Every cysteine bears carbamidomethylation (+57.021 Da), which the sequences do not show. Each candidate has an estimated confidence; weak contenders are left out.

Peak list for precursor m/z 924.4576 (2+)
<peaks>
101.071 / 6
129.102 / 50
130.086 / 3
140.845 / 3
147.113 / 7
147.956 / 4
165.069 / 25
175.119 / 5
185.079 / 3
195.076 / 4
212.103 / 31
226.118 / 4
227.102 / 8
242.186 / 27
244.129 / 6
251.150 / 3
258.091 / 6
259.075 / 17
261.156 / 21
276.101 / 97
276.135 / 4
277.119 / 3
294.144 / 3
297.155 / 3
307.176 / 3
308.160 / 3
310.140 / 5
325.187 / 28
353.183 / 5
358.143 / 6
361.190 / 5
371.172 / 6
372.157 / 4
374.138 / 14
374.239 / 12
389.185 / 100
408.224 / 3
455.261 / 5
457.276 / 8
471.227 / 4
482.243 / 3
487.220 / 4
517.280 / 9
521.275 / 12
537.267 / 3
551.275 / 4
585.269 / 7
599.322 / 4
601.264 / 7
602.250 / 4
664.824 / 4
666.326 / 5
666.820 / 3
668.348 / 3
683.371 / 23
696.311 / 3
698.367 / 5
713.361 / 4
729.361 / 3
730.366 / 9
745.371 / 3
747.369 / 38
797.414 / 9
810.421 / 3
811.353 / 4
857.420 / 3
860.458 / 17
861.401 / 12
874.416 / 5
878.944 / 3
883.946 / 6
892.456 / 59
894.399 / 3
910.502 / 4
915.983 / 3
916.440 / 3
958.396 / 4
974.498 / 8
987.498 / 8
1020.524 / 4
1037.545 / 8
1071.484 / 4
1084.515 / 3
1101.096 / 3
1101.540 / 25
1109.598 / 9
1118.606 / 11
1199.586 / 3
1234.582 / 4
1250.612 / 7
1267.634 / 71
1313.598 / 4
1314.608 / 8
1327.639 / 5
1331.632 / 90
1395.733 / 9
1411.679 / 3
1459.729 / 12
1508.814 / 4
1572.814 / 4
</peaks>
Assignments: 147.113 = y1 +K, 261.156 = y2 +N, 374.239 = y3 +L, 521.275 = y4 +M[Oxidation], 747.369 = y6 +PE, 974.498 = y8 +IN, 1234.582 = y10 +ME, 1331.632 = y11 +P, 666.326 = y11++, 1459.729 = y12 +K, 730.366 = y12++, 1572.814 = y13 +L, 276.101 = b2 +M[Oxidation]Q, 389.185 = b3 +L, 517.280 = b4 +K, 745.371 = b6 +PM, 874.416 = b7 +E, 987.498 = b8 +I, 1101.540 = b9 +N, 551.275 = b9++, 1327.639 = b11 +PE, 129.102 = y1-H2O, 130.086 = y1-NH3, 244.129 = y2-NH3, 457.276 = y4-CH4SO, 683.371 = y6-CH4SO, 729.361 = y6-H2O, 797.414 = y7-CH4SO, 910.502 = y8-CH4SO, 1267.634 = y11-CH4SO, 1314.608 = y11-NH3, 1395.733 = y12-CH4SO, 698.367 = y12-CH4SO++, 1508.814 = y13-CH4SO, 212.103 = b2-CH4SO, 258.091 = b2-H2O, 259.075 = b2-NH3, 325.187 = b3-CH4SO, 371.172 = b3-H2O, 372.157 = b3-NH3, 810.421 = b7-CH4SO, 1037.545 = b9-CH4SO, 1084.515 = b9-NH3, 361.190 = a3, 892.456 = prec-CH4SO++, 227.102 = internal PE, 242.186 = internal LK, 358.143 = internal PME, 374.138 = internal PEM[Oxidation], 471.227 = internal PMEI, 487.220 = internal PEM[Oxidation]L, 585.269 = internal PMEIN, 601.264 = internal PEM[Oxidation]LN, 101.071 = Imm-Q
Leading candidate: M[Oxidation]QLKPMEINPEM[Oxidation]LNK
Certainty: firm, 99%
Modifications: oxidation on M1 and oxidation on M12
Calculated monoisotopic mass: 1846.8991 Da
Matched intensity: 81%
Neutral mass: 1846.901 Da
Order taken from the database: M1-Q2, P10-E11

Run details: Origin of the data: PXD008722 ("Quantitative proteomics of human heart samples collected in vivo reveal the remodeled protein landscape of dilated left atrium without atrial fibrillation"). Organism(s): Homo sapiens. Sample conditions: material: right atrium biopsy; clinical group: mitral valve regurgitation; fraction: 2. Proteolysis: trypsin. Instrument and fragmentation method: Q Exactive, HCD.